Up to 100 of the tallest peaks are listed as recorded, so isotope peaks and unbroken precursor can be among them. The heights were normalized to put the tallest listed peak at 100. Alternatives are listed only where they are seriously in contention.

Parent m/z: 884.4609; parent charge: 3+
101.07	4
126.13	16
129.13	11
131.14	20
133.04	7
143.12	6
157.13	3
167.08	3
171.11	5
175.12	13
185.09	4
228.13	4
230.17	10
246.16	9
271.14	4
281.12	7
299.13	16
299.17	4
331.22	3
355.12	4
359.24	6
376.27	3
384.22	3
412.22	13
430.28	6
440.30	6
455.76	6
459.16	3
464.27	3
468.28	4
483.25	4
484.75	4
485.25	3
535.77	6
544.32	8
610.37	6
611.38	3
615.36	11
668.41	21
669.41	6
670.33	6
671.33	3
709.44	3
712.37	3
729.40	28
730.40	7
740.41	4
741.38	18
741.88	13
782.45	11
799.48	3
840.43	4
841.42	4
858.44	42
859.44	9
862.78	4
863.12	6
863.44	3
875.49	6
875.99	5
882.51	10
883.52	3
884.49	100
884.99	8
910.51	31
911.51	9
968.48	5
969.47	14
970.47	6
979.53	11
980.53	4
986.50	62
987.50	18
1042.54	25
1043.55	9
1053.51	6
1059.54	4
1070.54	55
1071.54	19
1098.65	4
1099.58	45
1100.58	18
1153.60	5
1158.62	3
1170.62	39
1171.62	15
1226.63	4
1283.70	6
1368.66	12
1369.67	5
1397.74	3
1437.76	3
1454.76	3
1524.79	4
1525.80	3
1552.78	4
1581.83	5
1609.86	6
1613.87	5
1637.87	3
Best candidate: AVLRIDNQC[Carbamidomethyl]PSNLAIQENANALAR
Estimated confidence: secure, 99%
Competing matches: nothing close
Elemental formula: C110H187N37O37S
Precursor mass error: -0.0 ppm
Share of listed intensity explained: 76%
Backbone bonds with an ion: 19 of 23
Measured neutral mass: 2650.361 Da
Stretches of unproven order: A1-V2, L3-R4, I5-D6, P10-S11
Fragment matches: 101.07 is imm Q, 126.13 is tag reporter, 129.13 is tag reporter, 131.14 is tag reporter, 133.04 is imm C(cam), 143.12 is a2, 167.08 is PS-H2O internal, 171.11 is b2, 175.12 is y1, 185.09 is PS internal, 228.13 is NL internal, 246.16 is y2, 281.12 is PSN-H2O internal, 299.13 is PSN internal, 299.17 is NLA internal, 359.24 is y3, 412.22 is PSNL internal, 430.28 is y4, 440.30 is b4, 455.76 is b8(2+), 459.16 is C[Carbamidomethyl]PSN internal, 483.25 is PSNLA internal, 484.75 is y9-H2O(2+), 485.25 is y9-H2O(2+)+i, 535.77 is b9(2+), 544.32 is y5, 615.36 is y6, 668.41 is b6, 669.41 is b6+i, 712.37 is y7-NH3, 729.40 is y7, 730.40 is y7+i, 741.38 is b13(2+), 741.88 is b13(2+)+i, 782.45 is b7, 840.43 is y8-H2O, 841.42 is y8-NH3, 858.44 is y8, 859.44 is y8+i, 882.51 is a8, 883.52 is a8+i, 910.51 is b8, 911.51 is b8+i, 968.48 is y9-H2O, 969.47 is y9-NH3, 970.47 is y9-NH3+i, 986.50 is y9, 987.50 is y9+i, 1042.54 is a9, 1043.55 is a9+i, 1053.51 is b9-NH3, 1070.54 is b9, 1071.54 is b9+i, 1099.58 is y10, 1100.58 is y10+i, 1153.60 is y11-NH3, 1170.62 is y11, 1171.62 is y11+i, 1283.70 is y12, 1368.66 is b12, 1369.67 is b12+i, 1397.74 is y13, 1524.79 is a14, 1525.80 is a14+i, 1552.78 is b14, 1581.83 is y15

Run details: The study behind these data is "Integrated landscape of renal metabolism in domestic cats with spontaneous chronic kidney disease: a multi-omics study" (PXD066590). Sample: Felis catus. Recorded for this sample: material: kidney cortex. Digestion enzyme: trypsin. Spectrometer: Orbitrap Fusion Lumos.